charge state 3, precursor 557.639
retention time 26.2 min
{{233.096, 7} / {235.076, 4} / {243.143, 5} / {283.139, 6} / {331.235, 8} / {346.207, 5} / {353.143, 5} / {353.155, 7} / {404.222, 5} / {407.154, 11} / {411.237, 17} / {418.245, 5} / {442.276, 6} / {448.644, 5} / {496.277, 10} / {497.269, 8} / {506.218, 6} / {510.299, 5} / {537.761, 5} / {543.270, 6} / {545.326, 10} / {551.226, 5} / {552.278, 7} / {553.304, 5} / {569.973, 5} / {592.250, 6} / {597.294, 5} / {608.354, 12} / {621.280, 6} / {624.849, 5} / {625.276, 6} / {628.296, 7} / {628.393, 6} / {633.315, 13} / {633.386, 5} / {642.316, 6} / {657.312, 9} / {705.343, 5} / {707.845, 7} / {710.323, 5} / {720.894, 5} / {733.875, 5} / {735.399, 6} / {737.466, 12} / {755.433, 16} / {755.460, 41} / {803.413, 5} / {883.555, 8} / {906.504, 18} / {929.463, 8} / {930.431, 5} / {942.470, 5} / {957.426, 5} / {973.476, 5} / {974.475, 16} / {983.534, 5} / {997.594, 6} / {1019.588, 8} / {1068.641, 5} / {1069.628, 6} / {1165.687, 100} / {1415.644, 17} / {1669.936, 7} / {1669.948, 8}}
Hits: {"YDQVPANKPIVDAIK": "99%"}
Chemical formula: C76H123N19O23 | Bonds covered: 8 of 14 | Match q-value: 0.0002 | Observed mass: 1669.895 Da | Residues the ladder does not order: Y1-Q3, P9-I10, V11-D12, A13-K15
Annotated peaks:
283.14 internal-PAN
331.24 y3
407.15 b3
442.28 y8^2+
496.28 internal-PIVDA
506.22 b4
545.33 y5
755.46 y7
883.56 y8
997.59 y9
1068.64 y10
1165.69 y11

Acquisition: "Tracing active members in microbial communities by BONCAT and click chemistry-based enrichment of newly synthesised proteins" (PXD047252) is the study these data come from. The study covers Saccharomyces cerevisiae and Escherichia coli str. K-12 substr. W3110. The sample: extract: newly synthesised protein eluate (amino acid-blocked streptavidin beads). Cleaved with trypsin. Spectra from Bruker Daltonics timsTOF series.